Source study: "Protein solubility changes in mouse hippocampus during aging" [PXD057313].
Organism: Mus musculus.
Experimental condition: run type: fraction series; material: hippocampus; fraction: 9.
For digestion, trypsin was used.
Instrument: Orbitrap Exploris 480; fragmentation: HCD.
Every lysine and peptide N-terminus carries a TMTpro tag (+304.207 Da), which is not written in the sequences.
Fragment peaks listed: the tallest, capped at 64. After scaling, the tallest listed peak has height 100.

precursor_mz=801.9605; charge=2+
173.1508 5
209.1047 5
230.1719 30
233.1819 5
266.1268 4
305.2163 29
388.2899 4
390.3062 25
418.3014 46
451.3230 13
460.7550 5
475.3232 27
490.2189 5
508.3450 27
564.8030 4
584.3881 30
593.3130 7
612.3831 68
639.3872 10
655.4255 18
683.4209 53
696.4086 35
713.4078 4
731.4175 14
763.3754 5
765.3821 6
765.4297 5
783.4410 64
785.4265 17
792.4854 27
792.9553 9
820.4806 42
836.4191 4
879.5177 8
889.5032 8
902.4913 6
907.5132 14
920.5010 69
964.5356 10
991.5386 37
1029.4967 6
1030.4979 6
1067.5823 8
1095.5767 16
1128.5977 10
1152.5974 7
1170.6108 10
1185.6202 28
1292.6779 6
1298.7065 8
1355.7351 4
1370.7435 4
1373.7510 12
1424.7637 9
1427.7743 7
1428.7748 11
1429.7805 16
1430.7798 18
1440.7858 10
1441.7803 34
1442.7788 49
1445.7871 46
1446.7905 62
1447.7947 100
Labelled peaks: 451.3230 = y_1, 508.3450 = y_2, 639.3872 = y_3, 696.4086 = y_4, 783.4410 = y_5, 920.5010 = y_6, 460.7550 = y_6(2+), 991.5386 = y_7, 1128.5977 = y_8, 564.8030 = y_8(2+), 1185.6202 = y_9, 593.3130 = y_9(2+), 418.3014 = b_1, 475.3232 = b_2, 612.3831 = b_3, 683.4209 = b_4, 820.4806 = b_5, 907.5132 = b_6, 964.5356 = b_7, 1095.5767 = b_8, 1152.5974 = b_9, 765.4297 = y_5-H2O, 902.4913 = y_6-H2O, 889.5032 = b_6-H2O, 390.3062 = a_1, 584.3881 = a_3, 655.4255 = a_4, 792.4854 = a_5, 879.5177 = a_6, 1067.5823 = a_8, 792.9553 = precursor-H2O(2+), 209.1047 = internal-HA, 266.1268 = internal-GHA, 305.2163 = tag ion
Best candidate: IGHAHSGMGK
Estimated probability: 99%
Molecular formula: C57[13C]14H117N17[15N]4O18S | Calculated mass: 1601.8957 Da | Error: +6.7 ppm | Intensity explained: 60% | Cleavages seen: 9 of 9 | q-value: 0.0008 | Protein's organism: Mus musculus | Observed mass: 1601.906 Da